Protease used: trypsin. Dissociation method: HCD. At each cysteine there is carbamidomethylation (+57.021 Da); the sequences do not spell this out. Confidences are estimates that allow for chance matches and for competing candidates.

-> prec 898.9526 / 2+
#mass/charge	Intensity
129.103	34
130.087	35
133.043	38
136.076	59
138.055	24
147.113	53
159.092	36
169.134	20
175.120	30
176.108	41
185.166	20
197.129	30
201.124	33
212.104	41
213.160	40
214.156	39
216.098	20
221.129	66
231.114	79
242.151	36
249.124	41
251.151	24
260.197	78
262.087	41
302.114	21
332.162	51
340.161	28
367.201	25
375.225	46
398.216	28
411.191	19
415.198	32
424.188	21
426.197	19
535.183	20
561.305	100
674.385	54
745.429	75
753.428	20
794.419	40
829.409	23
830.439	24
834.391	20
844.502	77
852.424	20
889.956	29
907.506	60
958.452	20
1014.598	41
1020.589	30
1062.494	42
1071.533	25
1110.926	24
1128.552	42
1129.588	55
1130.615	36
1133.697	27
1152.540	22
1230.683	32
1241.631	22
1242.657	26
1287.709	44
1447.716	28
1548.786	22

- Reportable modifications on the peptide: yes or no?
  No, none.

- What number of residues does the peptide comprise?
  Number of residues: 16.

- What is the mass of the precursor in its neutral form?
  Neutral mass = 2 × (m/z − 1.00728) = 1795.891 Da.

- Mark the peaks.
  561.31 is y4; 231.11 is b2-H2O; 260.20 is y2; 844.50 is y7; 745.43 is y6; 221.13 is a2; 674.39 is y5; 147.11 is y1; 332.16 is b3-H2O; 375.23 is y3; 1287.71 is y12; 1014.60 is y9; 249.12 is b2; 262.09 is internal-TC; 213.16 is internal-IV; 133.04 is imm. C(cam); 159.09 is imm. W; 130.09 is y1-NH3; 129.10 is y1-H2O; 1230.68 is y11; 415.20 is internal-LWD; 889.96 is precursor-H2O 2+; 1447.72 is y13; 1548.79 is y14; 302.11 is internal-WD; 185.17 is internal-IV-CO

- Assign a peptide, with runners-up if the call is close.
  FTTCGTDGIVALWDLK, confident

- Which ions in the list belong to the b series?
  b2.